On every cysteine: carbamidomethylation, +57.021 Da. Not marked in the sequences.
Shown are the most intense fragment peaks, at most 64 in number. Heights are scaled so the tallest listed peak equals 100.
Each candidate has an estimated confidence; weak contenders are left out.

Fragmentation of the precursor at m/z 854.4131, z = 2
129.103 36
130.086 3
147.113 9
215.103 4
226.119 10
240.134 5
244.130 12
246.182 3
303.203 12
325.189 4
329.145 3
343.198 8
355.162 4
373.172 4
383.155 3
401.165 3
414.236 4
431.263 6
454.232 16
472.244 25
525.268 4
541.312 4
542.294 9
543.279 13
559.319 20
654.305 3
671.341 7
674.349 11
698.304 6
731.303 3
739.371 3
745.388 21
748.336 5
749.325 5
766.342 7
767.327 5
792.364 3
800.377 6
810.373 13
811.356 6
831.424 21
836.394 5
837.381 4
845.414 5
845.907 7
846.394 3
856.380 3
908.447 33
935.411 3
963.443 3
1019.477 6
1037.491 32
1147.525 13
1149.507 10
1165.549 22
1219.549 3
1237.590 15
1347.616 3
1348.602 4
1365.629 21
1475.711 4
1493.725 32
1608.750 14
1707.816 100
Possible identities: {"VDKEAQEYADQQGVK": 0.99}
Modifications: none; Elemental formula: C72H114N20O28; Calculated mass: 1706.8111 Da; Mass error: +0.3 ppm; Bond coverage: 14 of 14; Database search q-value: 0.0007; Species: Sordaria macrospora
Matched peaks:
147.113: y1
246.182: y2
303.203: y3
431.263: y4
559.319: y5
674.349: y6
745.388: y7
908.447: y8
1037.491: y9
1165.549: y10
1365.629: y12
1493.725: y13
1608.750: y14
215.103: b2
343.198: b3
472.244: b4
543.279: b5
671.341: b6
800.377: b7
963.443: b8
1149.507: b10
129.103: y1-H2O
130.086: y1-NH3
414.236: y4-NH3
542.294: y5-NH3
1019.477: y9-H2O
1219.549: y11-NH3
1347.616: y12-H2O
1348.602: y12-NH3
1475.711: y13-H2O
325.189: b3-H2O
454.232: b4-H2O
525.268: b5-H2O
654.305: b6-NH3
845.414: p-H2O 2+
845.907: p-NH3 2+
1707.816: p
244.130: int DK
329.145: int EAQ
355.162: int DKE-H2O
373.172: int DKE

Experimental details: Sample from Sordaria macrospora. The sample: material: mycelium; medium: Sordaria Westergaard's medium with 50 nM biotin and 40 mg/L arginine; time: 4 days growth; treatment: biotin boost 10 µM, 30 min; extract: biotin affinity purification (Strep-Tactin). Peptides were produced with trypsin as the protease. Tandem mass spectra were obtained on Q Exactive HF. Fragment peaks have been charge-reduced to 1+ wherever their charge could be determined.